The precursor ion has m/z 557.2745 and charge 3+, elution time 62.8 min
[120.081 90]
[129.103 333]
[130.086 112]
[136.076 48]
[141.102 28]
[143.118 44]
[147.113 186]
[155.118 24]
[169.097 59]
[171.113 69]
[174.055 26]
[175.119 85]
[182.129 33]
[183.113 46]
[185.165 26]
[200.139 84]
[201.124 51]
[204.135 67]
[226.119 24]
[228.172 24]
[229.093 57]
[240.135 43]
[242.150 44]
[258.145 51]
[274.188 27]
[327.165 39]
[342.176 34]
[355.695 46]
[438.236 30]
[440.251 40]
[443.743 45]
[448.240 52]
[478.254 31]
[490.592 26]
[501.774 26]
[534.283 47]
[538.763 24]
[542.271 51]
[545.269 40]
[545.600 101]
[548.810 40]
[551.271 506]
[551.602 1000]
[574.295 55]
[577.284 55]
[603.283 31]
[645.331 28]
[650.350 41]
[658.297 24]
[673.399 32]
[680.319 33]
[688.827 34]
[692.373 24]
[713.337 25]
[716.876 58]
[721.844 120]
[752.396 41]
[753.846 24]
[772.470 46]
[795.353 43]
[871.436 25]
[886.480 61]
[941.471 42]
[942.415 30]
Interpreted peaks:
y1 +K: 147.113
y4 +ATE: 448.240
y5 +E: 577.284
y6 +W[+31.9898]: 795.353
y7 +F: 942.415
y11++: 721.844
b7++: 438.236
y1-H2O: 129.103
y1-NH3: 130.086
y2-H2O: 258.145
y11-NH3++: 713.337
b6-H2O++: 355.695
b9-NH3++: 603.283
b11-H2O++: 688.827
b12-NH3++: 753.846
a2: 200.139
p-H2O+++: 551.271
p-NH3+++: 551.602
int VK: 228.172
immonium F: 120.081
Proposed peptide: QVKDKEFW[+31.9898]EATEK (90%)
Modifications: dioxidation on W8
Chemical formula: C74H112N18O26
Calculated mass: 1668.7995 Da
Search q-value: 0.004
Protein match: Eukaryotic translation initiation factor 3 subunit A (eIF3a, Q9VN25)
Organism: Drosophila melanogaster

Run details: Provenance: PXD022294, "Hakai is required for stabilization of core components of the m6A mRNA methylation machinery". The sample is from Drosophila melanogaster. Conditions of this sample: strain: S2R+; material: cells; genotype: control knockdown (lacZ dsRNA). The protease used was trypsin. Peptides were fragmented with HCD and the spectra were recorded on Q Exactive Plus.